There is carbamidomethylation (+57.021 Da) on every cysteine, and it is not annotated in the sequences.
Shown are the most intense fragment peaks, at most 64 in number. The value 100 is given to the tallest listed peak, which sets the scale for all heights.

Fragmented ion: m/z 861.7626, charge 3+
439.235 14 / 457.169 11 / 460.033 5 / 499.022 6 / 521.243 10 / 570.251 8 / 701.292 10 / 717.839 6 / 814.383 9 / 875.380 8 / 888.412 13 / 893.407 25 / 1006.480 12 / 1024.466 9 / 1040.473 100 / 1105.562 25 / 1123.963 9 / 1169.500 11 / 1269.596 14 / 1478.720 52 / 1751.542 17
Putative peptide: YAAISQDSGLVPIVEPEIMLDGEH
Reliability: 90%
Modifications: none
Molecular formula: C114H179N27O39S
Theoretical neutral mass: 2582.2574 Da
Mass error: +3.3 ppm
Matched intensity: 73%
Peptide ends: one end was not made by the enzyme
Residues whose order the peaks leave open: Y1-G9, P12-V14, P16-E17, D21-H24
Fragment ions:
m/z 457.169: y(4)
m/z 570.251: y(5)
m/z 701.292: y(6)
m/z 814.383: y(7)
m/z 1040.473: y(9)
m/z 1169.500: y(10)
m/z 1478.720: y(13)
m/z 893.407: b(9)
m/z 1006.480: b(10)
m/z 1105.562: b(11)
m/z 875.380: b(9)-18

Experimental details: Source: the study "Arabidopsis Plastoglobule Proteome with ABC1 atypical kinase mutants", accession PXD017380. Taxonomy: Arabidopsis thaliana. The sample: strain: Col-0; time: 2.5 weeks growth; medium: soil, 16 hour photoperiod. The protein sample was treated with trypsin for digestion. Analysis was carried out on Q Exactive.